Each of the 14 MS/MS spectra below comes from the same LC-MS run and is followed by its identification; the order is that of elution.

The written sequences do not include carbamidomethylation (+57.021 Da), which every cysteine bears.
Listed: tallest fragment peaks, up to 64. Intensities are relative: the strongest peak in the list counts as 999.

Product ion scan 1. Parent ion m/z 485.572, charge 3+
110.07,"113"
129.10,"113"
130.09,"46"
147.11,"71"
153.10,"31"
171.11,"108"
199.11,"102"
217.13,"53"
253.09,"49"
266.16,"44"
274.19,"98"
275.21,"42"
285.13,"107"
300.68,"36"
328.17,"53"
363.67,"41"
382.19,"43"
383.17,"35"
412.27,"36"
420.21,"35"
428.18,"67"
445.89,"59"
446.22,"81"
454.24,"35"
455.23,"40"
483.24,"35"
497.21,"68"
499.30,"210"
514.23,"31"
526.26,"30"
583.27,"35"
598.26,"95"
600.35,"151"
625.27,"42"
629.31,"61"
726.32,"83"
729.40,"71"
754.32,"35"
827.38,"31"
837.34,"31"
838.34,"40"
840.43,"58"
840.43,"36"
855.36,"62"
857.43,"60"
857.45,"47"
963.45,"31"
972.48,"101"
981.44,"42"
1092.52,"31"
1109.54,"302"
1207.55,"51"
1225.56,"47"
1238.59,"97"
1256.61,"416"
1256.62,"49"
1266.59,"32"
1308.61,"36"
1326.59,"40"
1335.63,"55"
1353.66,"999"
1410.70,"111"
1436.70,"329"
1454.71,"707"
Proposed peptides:
1) TPFHDQETSHKK	99%
Modified residues: none; Theoretical neutral mass: 1453.6950 Da; Matched intensity: 77%; Bond coverage: 11 of 11; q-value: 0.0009; Residues the ladder does not order: none
Ion assignments: {"110.07": "H immonium", "129.10": "y1-H2O", "130.09": "y1-NH3", "147.11": "y1", "171.11": "a2", "199.11": "b2", "253.09": "int. HD", "266.16": "int. HK", "275.21": "y2", "285.13": "int. FH", "300.68": "y5++", "328.17": "b3-H2O", "363.67": "b6++", "382.19": "int. PFH", "412.27": "y3", "428.18": "b7++", "454.24": "int. TSHK", "483.24": "b4", "497.21": "int. PFHD", "499.30": "y4", "598.26": "b5", "600.35": "y5", "625.27": "int. PFHDQ", "726.32": "b6", "729.40": "y6", "754.32": "int. PFHDQE", "837.34": "b7-H2O", "838.34": "b7-NH3", "840.43": "y7-NH3", "855.36": "b7", "857.45": "y7", "972.48": "y8", "1092.52": "y9-NH3", "1109.54": "y9", "1238.59": "y10-H2O", "1256.61": "y10", "1308.61": "b11", "1335.63": "y11-H2O", "1353.66": "y11", "1454.71": "parent"}

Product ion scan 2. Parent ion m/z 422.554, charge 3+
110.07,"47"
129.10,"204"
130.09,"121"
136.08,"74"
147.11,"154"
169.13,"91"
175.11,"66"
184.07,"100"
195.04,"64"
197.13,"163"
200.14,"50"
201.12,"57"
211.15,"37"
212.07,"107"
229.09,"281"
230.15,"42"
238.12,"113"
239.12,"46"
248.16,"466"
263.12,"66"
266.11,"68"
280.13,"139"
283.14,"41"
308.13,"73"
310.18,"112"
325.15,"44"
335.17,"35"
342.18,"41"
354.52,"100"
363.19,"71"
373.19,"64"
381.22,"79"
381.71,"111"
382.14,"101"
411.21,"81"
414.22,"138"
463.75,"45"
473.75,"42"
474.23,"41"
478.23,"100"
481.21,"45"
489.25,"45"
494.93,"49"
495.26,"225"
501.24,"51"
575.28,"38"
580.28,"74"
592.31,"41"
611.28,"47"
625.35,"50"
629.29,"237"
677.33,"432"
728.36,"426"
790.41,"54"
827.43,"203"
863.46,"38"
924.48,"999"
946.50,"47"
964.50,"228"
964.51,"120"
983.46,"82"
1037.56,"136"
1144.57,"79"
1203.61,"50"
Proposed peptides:
1) NNLPVVHEDTK	99%
Modified residues: none; Theoretical neutral mass: 1264.6412 Da; Matched intensity: 58%; Bond coverage: 8 of 10; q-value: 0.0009; Residues the ladder does not order: H7-E8
Ion assignments: {"110.07": "H immonium", "129.10": "y1-H2O", "130.09": "y1-NH3", "147.11": "y1", "169.13": "int. PV-CO", "197.13": "int. PV", "211.15": "int. LP", "212.07": "b2-NH3", "229.09": "b2", "230.15": "y2-H2O", "248.16": "y2", "325.15": "b3-NH3", "342.18": "b3", "363.19": "y3", "414.22": "y7++", "481.21": "int. VHED", "501.24": "b9-NH3++", "611.28": "y5-H2O", "629.29": "y5", "677.33": "int. PVVHED", "728.36": "y6", "827.43": "y7", "924.48": "y8"}

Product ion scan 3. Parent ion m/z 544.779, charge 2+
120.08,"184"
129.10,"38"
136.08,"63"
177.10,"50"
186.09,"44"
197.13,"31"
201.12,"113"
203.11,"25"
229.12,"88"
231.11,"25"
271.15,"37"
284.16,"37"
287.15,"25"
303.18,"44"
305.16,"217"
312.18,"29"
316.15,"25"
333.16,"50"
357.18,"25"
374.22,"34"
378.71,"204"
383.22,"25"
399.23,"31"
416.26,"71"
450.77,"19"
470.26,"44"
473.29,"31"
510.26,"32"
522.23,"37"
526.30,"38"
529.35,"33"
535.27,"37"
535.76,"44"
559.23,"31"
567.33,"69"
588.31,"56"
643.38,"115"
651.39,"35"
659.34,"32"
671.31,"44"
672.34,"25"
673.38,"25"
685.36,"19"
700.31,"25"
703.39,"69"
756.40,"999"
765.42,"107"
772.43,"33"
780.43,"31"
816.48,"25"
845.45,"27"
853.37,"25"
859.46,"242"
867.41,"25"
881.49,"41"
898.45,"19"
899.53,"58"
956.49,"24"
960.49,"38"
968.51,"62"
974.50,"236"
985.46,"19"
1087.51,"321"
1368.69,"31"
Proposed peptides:
1) GAGFPADVAAGR	99%
Modified residues: none; Theoretical neutral mass: 1087.5411 Da; Matched intensity: 41%; Bond coverage: 7 of 11; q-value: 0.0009; Residues the ladder does not order: G1-A2, V8-A9, A10-R12
Ion assignments: {"120.08": "F immonium", "186.09": "b3", "303.18": "y3", "305.16": "a4", "333.16": "b4", "357.18": "y4-NH3", "378.71": "y8++", "473.29": "y5", "588.31": "y6", "659.34": "y7", "756.40": "y8", "960.49": "y10"}

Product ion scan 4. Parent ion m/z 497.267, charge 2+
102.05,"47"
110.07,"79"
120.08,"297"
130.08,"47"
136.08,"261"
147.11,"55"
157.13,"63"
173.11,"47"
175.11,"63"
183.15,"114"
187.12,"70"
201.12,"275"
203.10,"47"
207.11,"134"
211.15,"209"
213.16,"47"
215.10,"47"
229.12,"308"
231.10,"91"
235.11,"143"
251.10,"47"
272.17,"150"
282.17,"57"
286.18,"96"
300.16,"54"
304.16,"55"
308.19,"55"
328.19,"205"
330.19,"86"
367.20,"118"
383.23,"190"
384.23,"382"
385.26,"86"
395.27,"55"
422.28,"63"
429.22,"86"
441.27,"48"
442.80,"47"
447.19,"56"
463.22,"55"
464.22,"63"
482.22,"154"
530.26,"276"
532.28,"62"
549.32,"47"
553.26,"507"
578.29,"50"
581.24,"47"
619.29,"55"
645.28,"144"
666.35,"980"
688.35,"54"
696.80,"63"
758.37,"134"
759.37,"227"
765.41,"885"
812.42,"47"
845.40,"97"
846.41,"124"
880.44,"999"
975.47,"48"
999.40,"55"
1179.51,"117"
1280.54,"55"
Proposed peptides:
1) IDVLADGYK	99%
Modified residues: none; Theoretical neutral mass: 992.5179 Da; Matched intensity: 50%; Bond coverage: 7 of 8; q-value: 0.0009; Residues the ladder does not order: G7-Y8
Ion assignments: {"136.08": "Y immonium", "147.11": "y1", "201.12": "a2", "215.10": "int. DV", "229.12": "b2", "328.19": "b3", "367.20": "y3", "441.27": "b4", "464.22": "y4-H2O", "482.22": "y4", "553.26": "y5", "666.35": "y6", "765.41": "y7", "880.44": "y8"}

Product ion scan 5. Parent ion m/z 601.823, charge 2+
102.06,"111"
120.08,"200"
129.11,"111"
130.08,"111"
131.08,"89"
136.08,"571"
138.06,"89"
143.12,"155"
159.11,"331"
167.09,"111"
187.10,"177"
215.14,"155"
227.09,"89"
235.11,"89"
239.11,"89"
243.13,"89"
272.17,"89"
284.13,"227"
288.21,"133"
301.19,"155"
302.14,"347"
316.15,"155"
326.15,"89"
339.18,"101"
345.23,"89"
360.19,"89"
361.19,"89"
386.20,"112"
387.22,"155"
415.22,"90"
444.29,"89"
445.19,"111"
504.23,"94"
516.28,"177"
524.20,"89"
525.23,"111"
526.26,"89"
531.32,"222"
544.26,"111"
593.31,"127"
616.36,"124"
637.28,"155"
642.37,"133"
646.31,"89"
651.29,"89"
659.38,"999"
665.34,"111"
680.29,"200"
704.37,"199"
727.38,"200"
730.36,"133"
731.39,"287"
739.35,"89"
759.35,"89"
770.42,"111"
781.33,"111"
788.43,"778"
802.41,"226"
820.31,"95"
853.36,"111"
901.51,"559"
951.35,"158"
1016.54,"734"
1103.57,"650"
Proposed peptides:
1) VSDLEQSVGLR	99%
Modified residues: none; Theoretical neutral mass: 1201.6303 Da; Matched intensity: 53%; Bond coverage: 9 of 10; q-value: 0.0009; Residues the ladder does not order: L10-R11
Ion assignments: {"102.06": "E immonium", "159.11": "a2", "187.10": "b2", "288.21": "y2", "302.14": "b3", "316.15": "int. SDL", "345.23": "y3", "386.20": "y7-NH3++", "387.22": "a4", "415.22": "b4", "444.29": "y4", "445.19": "int. SDLE", "531.32": "y5", "544.26": "b5", "593.31": "parent-NH3++", "642.37": "y6-NH3", "659.38": "y6", "759.35": "b7", "770.42": "y7-H2O", "788.43": "y7", "901.51": "y8", "1016.54": "y9", "1103.57": "y10"}

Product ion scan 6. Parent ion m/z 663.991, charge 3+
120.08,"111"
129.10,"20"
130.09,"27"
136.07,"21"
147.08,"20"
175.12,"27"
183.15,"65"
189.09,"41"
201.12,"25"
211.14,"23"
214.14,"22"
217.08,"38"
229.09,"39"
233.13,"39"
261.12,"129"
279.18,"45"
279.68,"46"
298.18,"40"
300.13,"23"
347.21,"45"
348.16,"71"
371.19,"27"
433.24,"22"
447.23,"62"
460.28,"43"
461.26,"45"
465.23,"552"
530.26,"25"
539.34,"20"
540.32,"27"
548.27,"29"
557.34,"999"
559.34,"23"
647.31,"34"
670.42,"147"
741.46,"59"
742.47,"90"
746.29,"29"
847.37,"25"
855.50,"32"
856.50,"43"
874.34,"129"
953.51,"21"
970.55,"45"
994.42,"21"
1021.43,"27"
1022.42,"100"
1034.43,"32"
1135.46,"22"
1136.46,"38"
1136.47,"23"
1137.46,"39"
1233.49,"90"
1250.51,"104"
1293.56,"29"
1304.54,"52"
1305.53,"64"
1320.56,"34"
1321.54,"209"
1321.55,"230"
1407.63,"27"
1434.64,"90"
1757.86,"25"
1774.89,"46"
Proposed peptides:
1) DTDEREQFNNALPIATR	99%
Modified residues: none; Theoretical neutral mass: 1988.9552 Da; Matched intensity: 40%; Bond coverage: 11 of 16; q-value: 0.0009; Residues the ladder does not order: D1-T2, D3-E6, A15-T16
Ion assignments: {"120.08": "F immonium", "175.12": "y1", "189.09": "a2", "217.08": "b2", "279.18": "y5++", "300.13": "int. NNA", "347.21": "y3", "460.28": "y4", "539.34": "y5-H2O", "540.32": "y5-NH3", "557.34": "y5", "670.42": "y6", "741.46": "y7", "746.29": "b6", "855.50": "y8", "874.34": "b7", "1021.43": "b8", "1135.46": "b9", "1136.47": "b9 isotope", "1320.56": "b11"}

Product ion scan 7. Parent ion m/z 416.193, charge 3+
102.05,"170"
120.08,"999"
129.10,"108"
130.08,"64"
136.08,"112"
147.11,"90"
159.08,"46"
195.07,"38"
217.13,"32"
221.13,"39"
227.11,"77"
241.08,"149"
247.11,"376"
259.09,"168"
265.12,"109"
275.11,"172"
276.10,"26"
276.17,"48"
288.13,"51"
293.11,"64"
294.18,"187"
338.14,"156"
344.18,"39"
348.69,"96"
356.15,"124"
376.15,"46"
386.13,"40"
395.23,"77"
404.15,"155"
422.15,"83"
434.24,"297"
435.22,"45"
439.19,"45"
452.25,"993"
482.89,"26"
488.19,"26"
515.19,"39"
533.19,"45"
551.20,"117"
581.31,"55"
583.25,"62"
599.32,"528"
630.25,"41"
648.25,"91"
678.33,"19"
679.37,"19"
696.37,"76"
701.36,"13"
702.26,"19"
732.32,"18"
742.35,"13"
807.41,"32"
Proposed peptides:
1) EYEEPFGTFK	99%
Modified residues: none; Theoretical neutral mass: 1245.5554 Da; Matched intensity: 82%; Bond coverage: 8 of 9; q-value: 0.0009; Residues the ladder does not order: E1-Y2
Ion assignments: {"102.05": "a1", "120.08": "F immonium", "129.10": "y1-H2O", "136.08": "Y immonium", "147.11": "y1", "159.08": "int. GT", "241.08": "int. EE-H2O", "259.09": "int. EE", "265.12": "a2", "275.11": "b2-H2O", "293.11": "b2", "294.18": "y2", "338.14": "int. EEP-H2O", "348.69": "y6++", "356.15": "int. EEP", "395.23": "y3", "404.15": "b3-H2O", "422.15": "b3", "434.24": "y4-H2O", "435.22": "y4-NH3", "452.25": "y4", "533.19": "b4-H2O", "551.20": "b4", "581.31": "y5-H2O", "599.32": "y5", "630.25": "b5-H2O", "648.25": "b5", "696.37": "y6", "807.41": "y7-H2O"}

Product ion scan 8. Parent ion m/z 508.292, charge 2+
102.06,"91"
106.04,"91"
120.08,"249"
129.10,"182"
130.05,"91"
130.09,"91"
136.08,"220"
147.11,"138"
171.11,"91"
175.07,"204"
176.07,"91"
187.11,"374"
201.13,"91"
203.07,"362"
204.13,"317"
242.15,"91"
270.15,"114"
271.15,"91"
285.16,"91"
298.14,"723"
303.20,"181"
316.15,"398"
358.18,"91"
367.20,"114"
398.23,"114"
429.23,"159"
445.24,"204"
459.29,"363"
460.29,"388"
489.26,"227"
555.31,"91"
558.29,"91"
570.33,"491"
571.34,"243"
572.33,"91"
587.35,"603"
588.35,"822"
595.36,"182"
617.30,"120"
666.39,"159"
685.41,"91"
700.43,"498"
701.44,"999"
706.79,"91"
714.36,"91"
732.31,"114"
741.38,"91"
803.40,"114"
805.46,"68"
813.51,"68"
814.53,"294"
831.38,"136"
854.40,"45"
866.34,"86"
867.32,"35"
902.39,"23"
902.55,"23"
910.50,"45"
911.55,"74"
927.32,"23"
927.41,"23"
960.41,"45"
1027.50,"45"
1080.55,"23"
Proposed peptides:
1) DSLLQGVVGK	99%
Modified residues: none; Theoretical neutral mass: 1014.5710 Da; Matched intensity: 43%; Bond coverage: 7 of 9; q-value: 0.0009; Residues the ladder does not order: D1-S2, G6-V7
Ion assignments: {"130.09": "y1-NH3", "147.11": "y1", "175.07": "a2", "187.11": "y2-NH3", "201.13": "int. SL", "203.07": "b2", "204.13": "y2", "285.16": "int. QGV", "298.14": "b3-H2O", "303.20": "y3", "316.15": "b3", "429.23": "b4", "459.29": "y5", "570.33": "y6-NH3", "587.35": "y6", "700.43": "y7", "813.51": "y8"}

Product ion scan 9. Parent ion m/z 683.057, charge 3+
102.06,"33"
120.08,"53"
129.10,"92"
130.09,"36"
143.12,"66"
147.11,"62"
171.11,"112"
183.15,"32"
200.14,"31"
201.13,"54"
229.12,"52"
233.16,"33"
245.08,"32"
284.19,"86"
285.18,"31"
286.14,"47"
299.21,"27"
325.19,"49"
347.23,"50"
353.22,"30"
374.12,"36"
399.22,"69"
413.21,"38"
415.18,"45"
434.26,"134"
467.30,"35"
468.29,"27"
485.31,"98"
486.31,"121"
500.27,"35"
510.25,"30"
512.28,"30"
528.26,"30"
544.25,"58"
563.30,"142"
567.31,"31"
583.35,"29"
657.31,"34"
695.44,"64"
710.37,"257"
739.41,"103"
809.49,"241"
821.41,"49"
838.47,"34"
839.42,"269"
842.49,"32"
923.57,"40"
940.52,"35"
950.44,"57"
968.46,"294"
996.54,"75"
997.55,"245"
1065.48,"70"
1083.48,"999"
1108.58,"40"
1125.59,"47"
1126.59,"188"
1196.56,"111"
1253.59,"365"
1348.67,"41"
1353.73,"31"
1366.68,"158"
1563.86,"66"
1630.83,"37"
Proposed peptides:
1) KAVSVPINIEGTVNLVEHK	99%
Modified residues: none; Theoretical neutral mass: 2046.1473 Da; Matched intensity: 21%; Bond coverage: 12 of 18; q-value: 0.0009; Residues the ladder does not order: K1-A2, S4-V5, P6-I7, G11-T12, N14-L15, E17-H18
Ion assignments: {"102.06": "E immonium", "129.10": "y1-H2O", "130.09": "y1-NH3", "147.11": "y1", "200.14": "b2", "299.21": "b3", "413.21": "y3", "467.30": "b5-H2O", "485.31": "b5", "512.28": "y4", "563.30": "y10++", "695.44": "b7", "739.41": "y6", "809.49": "b8", "838.47": "y7", "996.54": "y9", "1108.58": "y10-NH3", "1125.59": "y10"}

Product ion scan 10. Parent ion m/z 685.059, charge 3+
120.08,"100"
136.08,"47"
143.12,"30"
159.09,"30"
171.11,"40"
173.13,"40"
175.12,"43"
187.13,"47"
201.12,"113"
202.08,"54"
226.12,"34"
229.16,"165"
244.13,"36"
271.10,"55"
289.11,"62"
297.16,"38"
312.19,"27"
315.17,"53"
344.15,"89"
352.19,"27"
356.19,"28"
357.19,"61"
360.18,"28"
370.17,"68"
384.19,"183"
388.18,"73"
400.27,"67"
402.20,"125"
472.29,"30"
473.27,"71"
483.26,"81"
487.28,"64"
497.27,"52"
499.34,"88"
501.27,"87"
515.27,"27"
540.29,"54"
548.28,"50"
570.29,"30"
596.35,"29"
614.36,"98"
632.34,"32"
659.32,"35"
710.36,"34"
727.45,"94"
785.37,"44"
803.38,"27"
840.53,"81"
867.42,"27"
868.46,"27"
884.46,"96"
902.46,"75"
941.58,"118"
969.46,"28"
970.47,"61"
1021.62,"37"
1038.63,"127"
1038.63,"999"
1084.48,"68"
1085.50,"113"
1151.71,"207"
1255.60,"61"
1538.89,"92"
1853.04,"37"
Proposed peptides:
1) ISNSIGSGSVIPTLLDVPKR	99%
Modified residues: none; Theoretical neutral mass: 2052.1579 Da; Matched intensity: 61%; Bond coverage: 14 of 19; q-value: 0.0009; Residues the ladder does not order: I1-S2, G6-S9, P18-K19
Ion assignments: {"171.11": "int. IG", "173.13": "a2", "175.12": "y1", "201.12": "b2", "202.08": "int. SN", "271.10": "int. SNS-H2O", "289.11": "int. SNS", "297.16": "b3-H2O", "312.19": "int. IPT", "315.17": "b3", "384.19": "b4-H2O", "400.27": "y3", "402.20": "b4", "497.27": "b5-H2O", "499.34": "y4", "596.35": "y5-H2O", "614.36": "y5", "727.45": "y6", "785.37": "b9-H2O", "803.38": "b9", "840.53": "y7", "884.46": "b10-H2O", "902.46": "b10", "941.58": "y8", "1021.62": "y9-NH3", "1038.63": "y9", "1151.71": "y10", "1538.89": "y15", "1853.04": "y18"}

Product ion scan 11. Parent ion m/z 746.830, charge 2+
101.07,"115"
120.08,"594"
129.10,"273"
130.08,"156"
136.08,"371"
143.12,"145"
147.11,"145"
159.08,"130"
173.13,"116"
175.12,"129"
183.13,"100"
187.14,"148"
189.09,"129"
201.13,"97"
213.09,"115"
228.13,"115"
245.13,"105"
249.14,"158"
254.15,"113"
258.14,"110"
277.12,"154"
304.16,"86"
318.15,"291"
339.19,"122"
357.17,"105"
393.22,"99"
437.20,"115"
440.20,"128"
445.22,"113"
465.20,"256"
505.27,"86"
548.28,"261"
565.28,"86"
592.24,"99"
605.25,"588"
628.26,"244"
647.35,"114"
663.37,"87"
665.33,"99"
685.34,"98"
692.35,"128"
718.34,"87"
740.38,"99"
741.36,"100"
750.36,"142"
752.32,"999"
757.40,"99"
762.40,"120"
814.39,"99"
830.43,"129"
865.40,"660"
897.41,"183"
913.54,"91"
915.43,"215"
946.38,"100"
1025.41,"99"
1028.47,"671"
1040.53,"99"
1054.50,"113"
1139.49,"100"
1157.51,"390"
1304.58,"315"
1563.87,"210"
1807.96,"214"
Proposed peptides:
1) STFEYIFGEDER	99%
Modified residues: none; Theoretical neutral mass: 1491.6518 Da; Matched intensity: 49%; Bond coverage: 8 of 11; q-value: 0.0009; Residues the ladder does not order: S1-T2, G8-D10
Ion assignments: {"120.08": "F immonium", "136.08": "Y immonium", "175.12": "y1", "277.12": "int. FE", "304.16": "y2", "318.15": "b3-H2O", "465.20": "b4", "605.25": "y5", "628.26": "b5", "752.32": "y6", "865.40": "y7", "1028.47": "y8", "1139.49": "y9-H2O", "1157.51": "y9", "1304.58": "y10"}

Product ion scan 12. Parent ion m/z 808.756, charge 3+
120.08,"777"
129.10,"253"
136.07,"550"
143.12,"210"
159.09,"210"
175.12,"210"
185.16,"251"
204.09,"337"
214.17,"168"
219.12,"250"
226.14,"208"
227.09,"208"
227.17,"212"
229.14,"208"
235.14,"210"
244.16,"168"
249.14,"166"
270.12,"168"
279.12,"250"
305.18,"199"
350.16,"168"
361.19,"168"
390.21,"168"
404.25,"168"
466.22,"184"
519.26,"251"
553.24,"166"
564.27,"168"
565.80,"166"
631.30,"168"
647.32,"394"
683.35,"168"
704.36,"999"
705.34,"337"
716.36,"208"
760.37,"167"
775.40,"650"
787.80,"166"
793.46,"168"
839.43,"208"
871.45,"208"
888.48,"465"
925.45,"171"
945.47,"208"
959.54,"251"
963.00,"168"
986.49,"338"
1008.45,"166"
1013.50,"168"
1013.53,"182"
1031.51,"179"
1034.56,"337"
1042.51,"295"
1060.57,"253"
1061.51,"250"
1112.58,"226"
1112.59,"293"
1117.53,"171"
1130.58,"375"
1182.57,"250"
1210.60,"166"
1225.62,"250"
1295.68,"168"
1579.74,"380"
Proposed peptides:
1) NPSPHNLALSVYATALAGQDVSAK	90%
Modified residues: none; Theoretical neutral mass: 2423.2445 Da; Matched intensity: 33%; Bond coverage: 10 of 23; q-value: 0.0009; Residues the ladder does not order: N1-L7, A8-S10, Y12-A13, T14-A15, Q19-D20, S22-K24
Ion assignments: {"129.10": "y1-H2O", "136.07": "Y immonium", "305.18": "y3", "404.25": "y4", "565.80": "b11++", "647.32": "y6", "704.36": "y7", "760.37": "b7", "775.40": "y8", "871.45": "y9-NH3", "888.48": "y9", "1013.50": "b10-H2O", "1031.51": "b10", "1060.57": "y11", "1112.58": "b11-H2O", "1130.58": "b11"}

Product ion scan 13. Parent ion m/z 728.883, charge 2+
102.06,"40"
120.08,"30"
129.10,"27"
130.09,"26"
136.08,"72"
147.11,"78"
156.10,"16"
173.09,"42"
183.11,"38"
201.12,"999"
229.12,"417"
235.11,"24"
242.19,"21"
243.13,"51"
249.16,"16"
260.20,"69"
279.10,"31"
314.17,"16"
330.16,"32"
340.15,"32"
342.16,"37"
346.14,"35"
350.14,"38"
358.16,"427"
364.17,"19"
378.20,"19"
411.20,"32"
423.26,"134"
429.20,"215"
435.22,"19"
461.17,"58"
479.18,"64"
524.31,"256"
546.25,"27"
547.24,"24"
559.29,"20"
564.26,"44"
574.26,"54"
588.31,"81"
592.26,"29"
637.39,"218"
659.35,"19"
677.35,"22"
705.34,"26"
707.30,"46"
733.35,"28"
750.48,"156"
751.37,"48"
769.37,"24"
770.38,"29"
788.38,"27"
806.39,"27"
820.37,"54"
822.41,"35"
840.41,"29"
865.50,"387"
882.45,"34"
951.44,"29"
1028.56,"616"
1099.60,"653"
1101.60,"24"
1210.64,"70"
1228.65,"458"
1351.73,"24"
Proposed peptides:
1) DLEAYDILTYIK	99%
Modified residues: none; Theoretical neutral mass: 1455.7497 Da; Matched intensity: 86%; Bond coverage: 10 of 11; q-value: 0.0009; Residues the ladder does not order: D1-L2
Ion assignments: {"102.06": "E immonium", "129.10": "y1-H2O", "130.09": "y1-NH3", "136.08": "Y immonium", "147.11": "y1", "201.12": "a2", "229.12": "b2", "235.11": "int. AY", "242.19": "y2-H2O", "243.13": "int. LE", "260.20": "y2", "279.10": "int. YD", "314.17": "int. LEA", "330.16": "a3", "340.15": "b3-H2O", "350.14": "int. AYD", "358.16": "b3", "378.20": "int. LTY", "423.26": "y3", "429.20": "b4", "479.18": "int. EAYD", "524.31": "y4", "564.26": "a5", "574.26": "b5-H2O", "592.26": "b5", "637.39": "y5", "750.48": "y6", "820.37": "b7", "865.50": "y7", "1028.56": "y8", "1099.60": "y9", "1210.64": "y10-H2O", "1228.65": "y10"}

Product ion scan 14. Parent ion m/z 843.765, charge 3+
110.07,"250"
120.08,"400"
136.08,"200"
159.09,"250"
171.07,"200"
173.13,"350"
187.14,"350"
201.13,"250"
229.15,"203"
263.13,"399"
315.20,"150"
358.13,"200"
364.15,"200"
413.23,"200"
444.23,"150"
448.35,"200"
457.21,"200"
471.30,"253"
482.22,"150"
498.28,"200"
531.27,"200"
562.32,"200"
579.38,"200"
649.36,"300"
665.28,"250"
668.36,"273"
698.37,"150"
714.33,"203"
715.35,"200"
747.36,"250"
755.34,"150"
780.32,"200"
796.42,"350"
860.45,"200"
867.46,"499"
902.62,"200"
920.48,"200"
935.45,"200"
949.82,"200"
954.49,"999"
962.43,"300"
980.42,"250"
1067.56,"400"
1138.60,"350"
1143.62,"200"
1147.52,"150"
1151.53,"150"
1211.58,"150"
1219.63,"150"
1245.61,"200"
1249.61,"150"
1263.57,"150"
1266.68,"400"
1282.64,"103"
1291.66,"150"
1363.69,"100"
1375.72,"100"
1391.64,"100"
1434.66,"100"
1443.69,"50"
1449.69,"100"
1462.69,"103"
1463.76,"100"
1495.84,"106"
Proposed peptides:
1) GGFSSTQDTVLGLQALSAFSSQLSK	90%
Modified residues: none; Theoretical neutral mass: 2528.2758 Da; Matched intensity: 35%; Bond coverage: 10 of 24; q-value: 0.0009; Residues the ladder does not order: G1-D8, T9-V10, L11-L13, S21-K25
Ion assignments: {"120.08": "F immonium", "562.32": "y5", "649.36": "y6", "780.32": "b8", "796.42": "y7", "867.46": "y8", "954.49": "y9", "962.43": "b10-H2O", "980.42": "b10", "1067.56": "y10", "1138.60": "y11", "1245.61": "b13-H2O", "1266.68": "y12", "1462.69": "b15"}

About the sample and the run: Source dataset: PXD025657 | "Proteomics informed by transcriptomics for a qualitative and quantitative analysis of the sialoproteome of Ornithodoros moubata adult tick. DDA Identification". Sample organism: Ornithodoros moubata. Saliva pooled per sample, in-solution trypsin digestion after DTT reduction and iodoacetamide alkylation; nanoLC C18 gradient 7-40% ACN over 45 min; TripleTOF 6600+ in DDA positive mode. Digestion protease: trypsin. Analysis was carried out on TripleTOF 6600.